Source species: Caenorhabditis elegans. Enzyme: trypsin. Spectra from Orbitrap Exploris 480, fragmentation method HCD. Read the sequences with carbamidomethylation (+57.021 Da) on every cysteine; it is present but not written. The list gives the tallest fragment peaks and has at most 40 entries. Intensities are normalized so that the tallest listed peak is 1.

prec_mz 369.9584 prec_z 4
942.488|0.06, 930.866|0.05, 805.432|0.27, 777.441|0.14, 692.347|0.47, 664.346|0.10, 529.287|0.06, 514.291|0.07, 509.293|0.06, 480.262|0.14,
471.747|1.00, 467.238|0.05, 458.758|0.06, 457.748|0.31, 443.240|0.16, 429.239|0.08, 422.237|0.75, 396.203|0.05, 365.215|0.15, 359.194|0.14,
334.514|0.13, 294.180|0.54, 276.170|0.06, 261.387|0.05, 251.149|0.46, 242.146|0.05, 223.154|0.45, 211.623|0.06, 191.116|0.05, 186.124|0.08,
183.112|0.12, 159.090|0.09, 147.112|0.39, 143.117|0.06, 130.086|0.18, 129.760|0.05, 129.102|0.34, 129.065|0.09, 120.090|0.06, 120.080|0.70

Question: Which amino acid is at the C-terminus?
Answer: The residue is lysine (K).

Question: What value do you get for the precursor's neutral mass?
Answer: 1475.804 Da, calculated as (m/z − 1.00728) × 4.

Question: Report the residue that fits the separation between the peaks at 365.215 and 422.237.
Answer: That is a gap of 57.022, so it matches glycine (G) (residue mass 57.021).

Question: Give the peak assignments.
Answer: y1 (147.112), y2 (294.180), y3 (365.215), y3++ (183.112), y4 (422.237), y4++ (211.623), b2 (251.149), b5++ (359.194), b7++ (443.240), b8 (942.488), b8++ (471.747), y1-H2O (129.102), y1-NH3 (130.086), y2-H2O (276.170), b3-H2O (396.203), a2 (223.154), int. AG (129.065), int. AGI (242.146), int. YFR (467.238), imm. F (120.080)

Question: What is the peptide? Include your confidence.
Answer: HLYFRPAGIGAFK
Certainty: 0.99